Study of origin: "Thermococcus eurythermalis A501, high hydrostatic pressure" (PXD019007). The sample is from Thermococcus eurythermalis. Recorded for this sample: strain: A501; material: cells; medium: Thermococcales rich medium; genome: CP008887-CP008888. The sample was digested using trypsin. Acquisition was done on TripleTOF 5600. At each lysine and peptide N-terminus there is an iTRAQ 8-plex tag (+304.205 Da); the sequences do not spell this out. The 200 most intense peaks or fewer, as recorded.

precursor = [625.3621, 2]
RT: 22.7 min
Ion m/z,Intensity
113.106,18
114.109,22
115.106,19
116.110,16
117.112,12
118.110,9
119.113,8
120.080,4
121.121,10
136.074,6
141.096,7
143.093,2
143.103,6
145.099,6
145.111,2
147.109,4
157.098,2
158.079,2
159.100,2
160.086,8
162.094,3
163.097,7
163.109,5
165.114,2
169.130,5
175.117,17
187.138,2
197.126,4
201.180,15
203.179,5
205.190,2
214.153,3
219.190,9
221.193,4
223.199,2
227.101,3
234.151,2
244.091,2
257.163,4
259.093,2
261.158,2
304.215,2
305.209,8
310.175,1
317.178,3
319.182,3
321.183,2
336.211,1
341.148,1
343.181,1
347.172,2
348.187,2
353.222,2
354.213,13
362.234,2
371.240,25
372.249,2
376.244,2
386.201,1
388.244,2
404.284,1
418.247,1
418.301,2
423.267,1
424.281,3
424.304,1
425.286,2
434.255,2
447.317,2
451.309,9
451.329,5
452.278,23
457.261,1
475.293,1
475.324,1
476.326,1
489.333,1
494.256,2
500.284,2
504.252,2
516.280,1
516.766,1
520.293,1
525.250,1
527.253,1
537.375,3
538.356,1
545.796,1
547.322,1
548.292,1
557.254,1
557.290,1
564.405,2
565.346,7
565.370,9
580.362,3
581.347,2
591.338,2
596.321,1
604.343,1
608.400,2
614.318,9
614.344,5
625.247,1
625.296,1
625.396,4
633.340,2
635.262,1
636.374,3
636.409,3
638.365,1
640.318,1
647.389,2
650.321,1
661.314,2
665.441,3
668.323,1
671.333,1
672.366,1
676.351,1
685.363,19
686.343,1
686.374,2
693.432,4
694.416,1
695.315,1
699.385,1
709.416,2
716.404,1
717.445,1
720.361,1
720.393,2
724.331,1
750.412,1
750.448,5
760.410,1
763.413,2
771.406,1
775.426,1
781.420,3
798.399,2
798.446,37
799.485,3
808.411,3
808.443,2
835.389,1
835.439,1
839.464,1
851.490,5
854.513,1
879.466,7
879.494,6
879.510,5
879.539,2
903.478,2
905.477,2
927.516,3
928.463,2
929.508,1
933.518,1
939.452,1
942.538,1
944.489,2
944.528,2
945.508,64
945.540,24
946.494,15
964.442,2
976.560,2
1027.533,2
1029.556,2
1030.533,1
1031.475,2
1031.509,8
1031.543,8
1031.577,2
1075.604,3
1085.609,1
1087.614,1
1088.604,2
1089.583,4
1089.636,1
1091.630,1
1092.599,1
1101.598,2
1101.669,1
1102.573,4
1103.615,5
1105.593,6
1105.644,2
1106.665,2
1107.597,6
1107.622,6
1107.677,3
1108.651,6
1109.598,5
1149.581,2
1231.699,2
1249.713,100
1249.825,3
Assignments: 113.106 [reporter]; 114.109 [reporter]; 115.106 [reporter]; 116.110 [reporter]; 117.112 [reporter]; 118.110 [reporter]; 119.113 [reporter]; 121.121 [reporter]; 175.117 [y1]; 244.091 [internal-GGE]; 257.163 [y2-NH3]; 341.148 [internal-GGEP]; 343.181 [y7 2+]; 354.213 [y3-NH3]; 371.240 [y3]; 424.281 [a1]; 425.286 [a1 isotope]; 452.278 [b1]; 500.284 [y4]; 537.375 [a2]; 565.370 [b2]; 596.321 [y6-H2O]; 608.400 [a3]; 614.318 [y6]; 636.409 [b3]; 668.323 [y7-NH3]; 685.363 [y7]; 693.432 [b4]; 750.448 [b5]; 781.420 [y8-NH3]; 798.446 [y8]; 851.490 [a6]; 879.494 [b6]; 976.560 [b7]; 1075.604 [b8]; 1249.713 [p]
What it could be:
1. FLAGGEPVR | secure, 99%
Formula: C50[13C]7H92N15[15N]O15 | Monoisotopic mass: 1248.7133 Da | Intensity explained: 44% | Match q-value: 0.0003 | Protein's organism: Thermococcus eurythermalis | Precursor neutral mass: 1248.710 Da | Order taken from the database: none